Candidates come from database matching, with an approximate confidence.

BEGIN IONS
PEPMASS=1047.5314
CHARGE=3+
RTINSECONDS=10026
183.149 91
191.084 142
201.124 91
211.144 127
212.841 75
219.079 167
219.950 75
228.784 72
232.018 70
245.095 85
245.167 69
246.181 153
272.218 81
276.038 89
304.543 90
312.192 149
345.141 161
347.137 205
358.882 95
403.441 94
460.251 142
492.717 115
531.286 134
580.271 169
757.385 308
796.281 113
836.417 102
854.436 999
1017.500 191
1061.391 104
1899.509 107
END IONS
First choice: M(ox)AQFDYLINRPLTVQAFVYPPEAGQQK 0.90
Modifications: oxidation on M1 | Chemical formula: C144H218N36O41S | Calculated mass: 3139.5801 Da | Explained intensity: 65% | Bond coverage: 7 of 26 | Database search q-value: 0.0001 | From protein: Citrate lyase, subunit2 (CT1088, Q8KDG2) | Observed mass: 3139.572 Da | Order not shown by the fragments: M1-A2, F4-V18, P21-E22, G24-K27
Peak identities: 854.436: y(8); 757.385: y(7); 347.137: b(3); 1017.500: y(9); 580.271: PPEAGQ internal; 219.079: b(2); 312.192: PLT internal; 460.251: y(4); 191.084: a(2); 531.286: y(5); 211.144: PL internal; 836.417: y(8)-H2O; 201.124: TV internal; 183.149: PL-CO internal

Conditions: Derived from Chlorobaculum tepidum TLS. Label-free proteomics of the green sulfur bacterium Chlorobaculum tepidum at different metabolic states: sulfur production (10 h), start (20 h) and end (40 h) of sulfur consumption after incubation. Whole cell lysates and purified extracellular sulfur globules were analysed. Sample details: material: whole cell lysate; time: 40 hours post incubation. Cleaved with trypsin. The technique used to fragment the peptides was HCD.